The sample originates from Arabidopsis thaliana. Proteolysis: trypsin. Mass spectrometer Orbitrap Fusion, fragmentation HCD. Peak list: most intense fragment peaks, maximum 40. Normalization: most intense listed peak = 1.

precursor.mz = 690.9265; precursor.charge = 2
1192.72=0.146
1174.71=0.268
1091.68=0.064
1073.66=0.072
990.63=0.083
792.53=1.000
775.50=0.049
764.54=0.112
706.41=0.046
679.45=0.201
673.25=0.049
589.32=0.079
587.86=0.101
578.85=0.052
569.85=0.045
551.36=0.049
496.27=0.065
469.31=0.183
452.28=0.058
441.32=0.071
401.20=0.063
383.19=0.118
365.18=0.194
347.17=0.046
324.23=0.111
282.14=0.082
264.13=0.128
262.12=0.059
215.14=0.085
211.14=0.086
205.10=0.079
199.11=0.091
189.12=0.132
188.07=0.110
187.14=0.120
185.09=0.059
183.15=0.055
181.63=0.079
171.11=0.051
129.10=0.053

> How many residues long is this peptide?
Peptide length = 13 residues.

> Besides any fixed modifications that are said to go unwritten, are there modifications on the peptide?
No, none.

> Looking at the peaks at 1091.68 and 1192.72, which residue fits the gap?
A gap of 101.04 fits threonine (T), residue mass 101.05.

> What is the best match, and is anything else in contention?
KLNLPILPTTTIG
Confidence: very high, 99%

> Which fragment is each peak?
792.53 b7+
1174.71 b11-H2O+
679.45 b6+
469.31 b4+
1192.72 b11+
189.12 y2+
187.14 internal TI-CO
764.54 a7+
324.23 internal LPI
587.86 b11-H2O++
199.11 internal PT
211.14 internal LP
215.14 internal TI
990.63 b9+
589.32 y6+
1073.66 b10-H2O+
441.32 a4+
1091.68 b10+
401.20 internal PTTT
452.28 b4-NH3+
183.15 internal LP-CO
171.11 y2-H2O+
775.50 b7-NH3+

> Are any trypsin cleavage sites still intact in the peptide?
1 in total, after K1.